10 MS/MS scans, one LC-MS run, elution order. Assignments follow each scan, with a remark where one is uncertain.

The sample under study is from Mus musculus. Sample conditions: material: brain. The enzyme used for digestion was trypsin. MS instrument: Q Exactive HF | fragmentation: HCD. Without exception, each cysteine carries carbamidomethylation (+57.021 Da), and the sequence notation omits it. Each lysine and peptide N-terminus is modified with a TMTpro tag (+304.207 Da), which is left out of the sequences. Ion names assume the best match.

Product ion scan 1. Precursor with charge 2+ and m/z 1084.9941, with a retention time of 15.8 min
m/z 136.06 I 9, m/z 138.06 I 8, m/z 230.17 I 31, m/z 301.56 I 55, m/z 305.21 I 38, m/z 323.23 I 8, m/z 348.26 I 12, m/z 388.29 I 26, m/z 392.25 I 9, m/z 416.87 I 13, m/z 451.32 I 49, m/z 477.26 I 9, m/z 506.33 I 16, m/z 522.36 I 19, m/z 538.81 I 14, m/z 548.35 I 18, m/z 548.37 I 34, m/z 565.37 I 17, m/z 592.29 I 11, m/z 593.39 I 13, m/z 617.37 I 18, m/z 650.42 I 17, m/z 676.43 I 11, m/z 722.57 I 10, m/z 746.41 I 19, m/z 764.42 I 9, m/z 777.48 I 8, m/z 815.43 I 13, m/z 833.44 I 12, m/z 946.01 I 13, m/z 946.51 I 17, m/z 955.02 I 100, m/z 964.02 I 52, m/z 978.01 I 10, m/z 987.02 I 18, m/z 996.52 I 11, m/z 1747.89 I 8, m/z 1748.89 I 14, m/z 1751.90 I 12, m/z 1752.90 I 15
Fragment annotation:
451.32: y1
522.36: y2
593.39: y3
392.25: b1
548.35: b2
764.42: b4
676.43: y4-CH4SO
777.48: y5-CH4SO
617.37: b3-H2O
746.41: b4-H2O
833.44: b5-H3PO4
305.21: intact tag
Proposed sequence: SRSES(ph)ETS(ph)TM(ox)AAK [25%]; alternatively SRSES(ph)ET(ph)STM(ox)AAK [20%]; alternatively SRSES(ph)ETST(ph)M(ox)AAK [20%]; alternatively SRSESET(ph)S(ph)TM(ox)AAK [10%]; alternatively none of these [25%]
Localization is not certain.
Observed mass: 2167.974 Da

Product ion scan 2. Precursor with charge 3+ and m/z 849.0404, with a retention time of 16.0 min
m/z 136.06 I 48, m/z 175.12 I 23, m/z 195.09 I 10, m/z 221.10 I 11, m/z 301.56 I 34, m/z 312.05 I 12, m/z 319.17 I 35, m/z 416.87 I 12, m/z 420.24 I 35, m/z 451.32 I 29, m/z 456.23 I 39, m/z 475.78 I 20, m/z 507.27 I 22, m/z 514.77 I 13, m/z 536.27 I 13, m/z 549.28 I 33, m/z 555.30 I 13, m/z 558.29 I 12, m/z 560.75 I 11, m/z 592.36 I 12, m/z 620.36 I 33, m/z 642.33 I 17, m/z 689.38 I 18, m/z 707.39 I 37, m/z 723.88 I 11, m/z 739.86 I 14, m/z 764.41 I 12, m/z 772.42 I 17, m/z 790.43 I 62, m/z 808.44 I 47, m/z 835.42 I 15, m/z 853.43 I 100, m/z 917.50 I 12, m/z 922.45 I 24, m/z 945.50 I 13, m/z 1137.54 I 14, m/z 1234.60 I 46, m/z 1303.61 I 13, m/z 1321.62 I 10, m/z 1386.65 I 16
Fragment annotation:
175.12: y1
319.17: y3
456.23: y4
555.30: y5
642.33: y6
853.43: y8
420.24: b1
507.27: b2
620.36: b3
707.39: b4
808.44: b5
945.50: b6
835.42: y8-H2O
922.45: y9-H3PO4
1137.54: y11-H3PO4
1234.60: y12-H3PO4
1321.62: y13-H3PO4
689.38: b4-H2O
790.43: b5-H2O
514.77: b7-H3PO4^2
558.29: b8-H3PO4^2
592.36: a3
917.50: a6
195.09: int. HG
Proposed sequence: DSLSTHT(ph)SPSQS(ph)PNSVHGSR [85%]; alternatively DSLSTHTS(ph)PSQS(ph)PNSVHGSR [10%]
Localization is not certain.
Protein: Rabenosyn-5 (Rbsn, Q80Y56)
Observed mass: 2544.099 Da

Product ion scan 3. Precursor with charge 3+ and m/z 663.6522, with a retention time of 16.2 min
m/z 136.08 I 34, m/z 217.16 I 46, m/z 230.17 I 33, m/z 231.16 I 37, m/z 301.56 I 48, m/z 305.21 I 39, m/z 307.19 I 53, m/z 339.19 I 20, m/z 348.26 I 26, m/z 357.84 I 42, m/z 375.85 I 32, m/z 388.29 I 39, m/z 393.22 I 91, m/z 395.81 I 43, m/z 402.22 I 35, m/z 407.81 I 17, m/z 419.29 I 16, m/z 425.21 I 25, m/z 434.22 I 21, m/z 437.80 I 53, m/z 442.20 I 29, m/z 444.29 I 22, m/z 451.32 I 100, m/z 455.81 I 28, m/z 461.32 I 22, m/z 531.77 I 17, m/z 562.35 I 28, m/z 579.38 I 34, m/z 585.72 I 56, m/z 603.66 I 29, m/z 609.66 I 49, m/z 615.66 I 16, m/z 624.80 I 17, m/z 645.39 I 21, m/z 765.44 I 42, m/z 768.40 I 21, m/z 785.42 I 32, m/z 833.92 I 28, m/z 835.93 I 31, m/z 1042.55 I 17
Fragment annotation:
451.32: y1
579.38: y2
765.44: y4
1042.55: y6
461.32: b1
231.16: b1^2
562.35: y2-NH3
339.19: b3-H3PO4^2
425.21: b5-H3PO4^2
136.08: imm Y
305.21: intact tag
Proposed sequence: RM(ox)S(ph)GDYNGEQK [90%]; alternatively RM(ox)SGDY(ph)NGEQK [5%]
Localization is not certain.
Protein: Inactive phospholipase C-like protein 1 (Plcl1, Q3USB7)
Observed mass: 1987.935 Da

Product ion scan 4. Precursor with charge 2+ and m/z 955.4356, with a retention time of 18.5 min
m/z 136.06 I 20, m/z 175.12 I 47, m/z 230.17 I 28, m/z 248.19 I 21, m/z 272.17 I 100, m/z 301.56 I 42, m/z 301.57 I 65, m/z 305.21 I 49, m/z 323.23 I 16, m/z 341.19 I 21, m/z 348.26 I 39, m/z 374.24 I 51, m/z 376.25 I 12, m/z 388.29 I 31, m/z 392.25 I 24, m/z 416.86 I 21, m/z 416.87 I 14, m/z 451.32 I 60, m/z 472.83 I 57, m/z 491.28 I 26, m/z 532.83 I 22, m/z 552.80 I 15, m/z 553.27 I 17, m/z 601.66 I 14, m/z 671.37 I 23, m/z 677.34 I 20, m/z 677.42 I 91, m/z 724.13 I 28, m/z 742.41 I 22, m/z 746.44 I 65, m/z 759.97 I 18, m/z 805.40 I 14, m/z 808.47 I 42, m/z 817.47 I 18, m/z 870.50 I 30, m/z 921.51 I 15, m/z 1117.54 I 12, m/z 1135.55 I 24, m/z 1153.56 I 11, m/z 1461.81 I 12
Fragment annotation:
175.12: y1
272.17: y2
376.25: b1
491.28: b2
677.34: b4
805.40: b6
341.19: y3-H3PO4
553.27: y5-H3PO4
1135.55: y13-H3PO4
348.26: a1
305.21: intact tag
Proposed sequence: ADADAGPAGGTAPDS(ph)PR [99%]
Protein: Cytohesin-2 (Cyth2, A0A991EQU8)
Observed mass: 1908.857 Da

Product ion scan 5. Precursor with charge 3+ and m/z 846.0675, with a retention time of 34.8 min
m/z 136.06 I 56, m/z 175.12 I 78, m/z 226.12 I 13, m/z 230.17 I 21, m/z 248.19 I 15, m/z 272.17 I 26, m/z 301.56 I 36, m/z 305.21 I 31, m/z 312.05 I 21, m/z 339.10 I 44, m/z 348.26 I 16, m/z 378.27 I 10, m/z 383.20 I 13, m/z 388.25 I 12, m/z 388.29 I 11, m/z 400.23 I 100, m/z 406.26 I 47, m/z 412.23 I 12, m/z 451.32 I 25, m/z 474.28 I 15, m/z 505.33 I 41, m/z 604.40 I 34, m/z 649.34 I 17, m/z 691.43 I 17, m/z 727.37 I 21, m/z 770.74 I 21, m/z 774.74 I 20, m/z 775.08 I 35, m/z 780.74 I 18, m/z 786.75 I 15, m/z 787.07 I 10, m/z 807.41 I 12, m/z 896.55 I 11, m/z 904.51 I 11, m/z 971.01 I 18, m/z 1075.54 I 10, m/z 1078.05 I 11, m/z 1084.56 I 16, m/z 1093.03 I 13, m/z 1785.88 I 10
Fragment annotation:
175.12: y1
400.23: y3
406.26: b1
505.33: b2
604.40: b3
691.43: b4
383.20: y3-NH3
412.23: y7-H3PO4^2
904.51: b7-H3PO4
378.27: a1
305.21: intact tag
Proposed sequence: TVVSS(ph)GSAAGEGEVRPST(ph)PQR [45%]; alternatively TVVSSGS(ph)AAGEGEVRPST(ph)PQR [25%]; alternatively TVVSS(ph)GSAAGEGEVRPS(ph)TPQR [10%]; alternatively none of these [20%]
Localization is not certain.
Observed mass: 2535.181 Da

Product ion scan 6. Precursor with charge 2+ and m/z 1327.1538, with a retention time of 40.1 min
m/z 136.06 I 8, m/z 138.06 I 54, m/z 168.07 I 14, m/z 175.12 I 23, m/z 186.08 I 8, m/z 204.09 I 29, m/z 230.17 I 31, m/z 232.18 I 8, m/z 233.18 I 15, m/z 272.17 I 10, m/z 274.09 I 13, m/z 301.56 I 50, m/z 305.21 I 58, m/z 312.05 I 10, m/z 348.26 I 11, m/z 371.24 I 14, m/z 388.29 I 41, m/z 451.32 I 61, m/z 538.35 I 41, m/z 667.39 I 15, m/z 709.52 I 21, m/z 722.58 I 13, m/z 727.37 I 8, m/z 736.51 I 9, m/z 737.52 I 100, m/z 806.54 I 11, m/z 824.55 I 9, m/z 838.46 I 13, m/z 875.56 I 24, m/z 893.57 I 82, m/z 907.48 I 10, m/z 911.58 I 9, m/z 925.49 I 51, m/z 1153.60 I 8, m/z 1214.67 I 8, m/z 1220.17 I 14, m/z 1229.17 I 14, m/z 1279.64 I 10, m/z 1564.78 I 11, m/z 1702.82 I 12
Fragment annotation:
451.32: y1
538.35: y2
667.39: y3
838.46: y5
925.49: y6
1153.60: y8
737.52: b1
824.55: b2
907.48: y6-H2O
1279.64: y10-H3PO4
1564.78: y13-H3PO4
806.54: b2-H2O
893.57: b3-H3PO4
709.52: a1
305.21: intact tag
Proposed sequence: KSS(ph)PSTGS(ph)LDSGNESK [65%]; alternatively KSSPS(ph)TGS(ph)LDSGNESK [10%]; alternatively KSS(ph)PS(ph)TGSLDSGNESK [10%]; alternatively KSS(ph)PST(ph)GSLDSGNESK [5%]
Localization is not certain.
Protein: Arf-GAP with coiled-coil, ANK repeat and PH domain-containing protein 2 (Acap2, Q6ZQK5)
Observed mass: 2652.293 Da

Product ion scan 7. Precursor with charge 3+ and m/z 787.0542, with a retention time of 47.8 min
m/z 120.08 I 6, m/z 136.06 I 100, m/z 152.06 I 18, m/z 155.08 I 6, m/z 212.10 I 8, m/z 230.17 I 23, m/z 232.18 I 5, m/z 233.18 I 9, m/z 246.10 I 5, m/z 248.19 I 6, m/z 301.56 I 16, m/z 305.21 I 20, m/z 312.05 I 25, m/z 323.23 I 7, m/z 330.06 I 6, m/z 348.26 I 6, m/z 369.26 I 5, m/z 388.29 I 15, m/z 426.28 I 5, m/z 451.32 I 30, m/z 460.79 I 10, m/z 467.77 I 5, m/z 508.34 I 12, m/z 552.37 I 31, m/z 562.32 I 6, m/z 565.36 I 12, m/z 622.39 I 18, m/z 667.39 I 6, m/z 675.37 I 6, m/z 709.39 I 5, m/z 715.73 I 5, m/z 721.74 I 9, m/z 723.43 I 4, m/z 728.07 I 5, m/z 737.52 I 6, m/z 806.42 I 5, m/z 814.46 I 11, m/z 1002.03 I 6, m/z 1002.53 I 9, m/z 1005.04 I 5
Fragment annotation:
451.32: y1
552.37: y2
667.39: y3
814.46: y4
737.52: b1
369.26: b1^2
426.28: b2^2
460.79: b3-H3PO4^2
120.08: imm F
305.21: intact tag
Proposed sequence: KNS(ph)TSGS(ph)DFDTK [35%]; alternatively KNS(ph)TS(ph)GSDFDTK [35%]; alternatively KNS(ph)T(ph)SGSDFDTK [20%]
Localization is not certain.
Protein: Transcriptional regulator ATRX (Atrx, Q61687)
Observed mass: 2358.141 Da

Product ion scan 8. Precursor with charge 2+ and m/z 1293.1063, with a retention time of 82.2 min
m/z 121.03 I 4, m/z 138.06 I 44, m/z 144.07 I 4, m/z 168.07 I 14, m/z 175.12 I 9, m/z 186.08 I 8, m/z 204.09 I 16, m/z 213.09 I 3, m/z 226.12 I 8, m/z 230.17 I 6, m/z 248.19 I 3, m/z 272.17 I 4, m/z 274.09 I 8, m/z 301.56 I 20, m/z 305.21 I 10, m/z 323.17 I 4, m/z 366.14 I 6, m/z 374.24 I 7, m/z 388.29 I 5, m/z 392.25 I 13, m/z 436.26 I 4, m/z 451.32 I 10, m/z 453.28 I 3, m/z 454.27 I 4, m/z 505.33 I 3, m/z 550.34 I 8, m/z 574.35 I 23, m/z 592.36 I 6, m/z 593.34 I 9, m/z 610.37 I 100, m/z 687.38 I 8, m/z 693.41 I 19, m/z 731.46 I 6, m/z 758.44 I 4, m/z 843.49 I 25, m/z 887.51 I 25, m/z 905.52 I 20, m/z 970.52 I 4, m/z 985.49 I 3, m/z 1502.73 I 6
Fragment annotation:
175.12: y1
610.37: y5
985.49: y8
392.25: b1
505.33: b2
593.34: y5-NH3
693.41: y6-H3PO4
887.51: y8-H3PO4
574.35: b3-H3PO4
758.44: b5-H3PO4
970.52: b7-H3PO4
1502.73: b13-H3PO4
213.09: int. PD
226.12: int. PQ
323.17: int. PPQ
436.26: int. PPQL
305.21: intact tag
Proposed sequence: SLS(ph)PSPDSSTAADPPT(ph)PPQLR [60%]; alternatively SLSPS(ph)PDSSTAADPPT(ph)PPQLR [25%]; alternatively none of these [15%]
Localization is not certain.
Protein: Pleckstrin homology domain containing, family A member 5 (Plekha5, E9Q6H8)
Observed mass: 2584.198 Da

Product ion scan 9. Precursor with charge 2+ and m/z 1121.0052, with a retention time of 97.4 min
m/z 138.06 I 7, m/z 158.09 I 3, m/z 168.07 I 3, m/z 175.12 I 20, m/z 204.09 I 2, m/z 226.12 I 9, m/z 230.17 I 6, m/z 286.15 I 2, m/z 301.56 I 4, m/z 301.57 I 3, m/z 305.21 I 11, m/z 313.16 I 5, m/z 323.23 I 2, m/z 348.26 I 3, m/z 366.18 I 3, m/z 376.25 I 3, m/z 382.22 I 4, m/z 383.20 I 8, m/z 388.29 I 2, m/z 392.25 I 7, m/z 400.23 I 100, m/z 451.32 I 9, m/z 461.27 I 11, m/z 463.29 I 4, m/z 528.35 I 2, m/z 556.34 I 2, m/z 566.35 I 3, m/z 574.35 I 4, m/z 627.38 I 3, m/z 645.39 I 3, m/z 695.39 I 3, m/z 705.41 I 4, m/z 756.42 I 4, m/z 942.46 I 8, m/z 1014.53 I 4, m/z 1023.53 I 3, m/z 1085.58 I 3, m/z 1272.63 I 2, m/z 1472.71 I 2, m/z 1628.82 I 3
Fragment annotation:
175.12: y1
400.23: y3
392.25: b1
158.09: y1-NH3
286.15: y2-NH3
382.22: y3-H2O
383.20: y3-NH3
942.46: y9-H3PO4
461.27: b2-H3PO4
574.35: b3-H3PO4
645.39: b4-H3PO4
226.12: int. PQ
305.21: intact tag
Proposed sequence: SS(ph)LAETLDS(ph)TGSLDPQR [35%]; alternatively SS(ph)LAETLDSTGS(ph)LDPQR [30%]; alternatively SS(ph)LAETLDST(ph)GSLDPQR [15%]; alternatively none of these [20%]
Localization is not certain.
Protein: Solute carrier family 23 member 2 (Slc23a2, Q9EPR4)
Observed mass: 2239.996 Da

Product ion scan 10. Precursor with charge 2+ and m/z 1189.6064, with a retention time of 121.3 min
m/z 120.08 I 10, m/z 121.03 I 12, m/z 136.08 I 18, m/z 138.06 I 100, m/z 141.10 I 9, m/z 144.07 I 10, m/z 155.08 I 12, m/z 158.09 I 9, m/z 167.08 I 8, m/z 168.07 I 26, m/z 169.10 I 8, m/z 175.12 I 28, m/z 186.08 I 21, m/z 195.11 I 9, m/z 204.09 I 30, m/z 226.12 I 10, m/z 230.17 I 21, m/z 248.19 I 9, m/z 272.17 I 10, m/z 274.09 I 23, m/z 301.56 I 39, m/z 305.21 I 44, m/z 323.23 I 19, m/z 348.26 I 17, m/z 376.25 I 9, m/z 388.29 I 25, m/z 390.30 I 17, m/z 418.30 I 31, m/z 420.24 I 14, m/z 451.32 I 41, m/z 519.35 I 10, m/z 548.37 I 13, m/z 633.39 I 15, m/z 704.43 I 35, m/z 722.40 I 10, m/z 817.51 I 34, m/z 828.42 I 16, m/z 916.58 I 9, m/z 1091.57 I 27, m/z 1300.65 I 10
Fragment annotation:
175.12: y1
1091.57: y11
418.30: b1
519.35: b2
633.39: b3
704.43: b4
817.51: b5
916.58: b6
158.09: y1-NH3
390.30: a1
305.21: intact tag
Proposed sequence: LTNALVGM(ox)S(ph)PSSSLSALSSR [85%]; alternatively none of these [15%]
Protein: plus-end-directed kinesin ATPase (Kif1a, A0A087WQE8)
Observed mass: 2377.198 Da